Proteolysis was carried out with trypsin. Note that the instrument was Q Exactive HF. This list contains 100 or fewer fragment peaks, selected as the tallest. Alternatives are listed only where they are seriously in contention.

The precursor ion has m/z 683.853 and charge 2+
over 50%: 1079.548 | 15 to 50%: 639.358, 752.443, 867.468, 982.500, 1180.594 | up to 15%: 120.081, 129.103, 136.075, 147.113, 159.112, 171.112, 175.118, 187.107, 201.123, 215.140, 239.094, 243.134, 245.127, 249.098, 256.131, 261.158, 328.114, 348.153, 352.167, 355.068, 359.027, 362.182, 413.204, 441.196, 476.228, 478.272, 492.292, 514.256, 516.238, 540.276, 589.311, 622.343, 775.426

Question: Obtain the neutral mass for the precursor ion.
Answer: With 1.00728 as the proton mass, (m/z − 1.00728) × 2 = 1365.691 Da.

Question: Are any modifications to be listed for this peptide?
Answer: Modifications to report: none.

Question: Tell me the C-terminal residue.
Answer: R, arginine.

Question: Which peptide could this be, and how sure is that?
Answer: SVTPDDIFGFLR, probability 99%

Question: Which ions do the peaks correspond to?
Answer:
* 175.118 = y1
* 492.292 = y4
* 639.358 = y5
* 752.443 = y6
* 867.468 = y7
* 982.500 = y8
* 1079.548 = y9
* 540.276 = y9^2
* 1180.594 = y10
* 187.107 = b2
* 159.112 = a2
* 201.123 = int. VT
* 261.158 = int. IF
* 328.114 = int. PDD
* 352.167 = int. FGF
* 413.204 = int. VTPD
* 441.196 = int. PDDI
* 120.081 = immonium F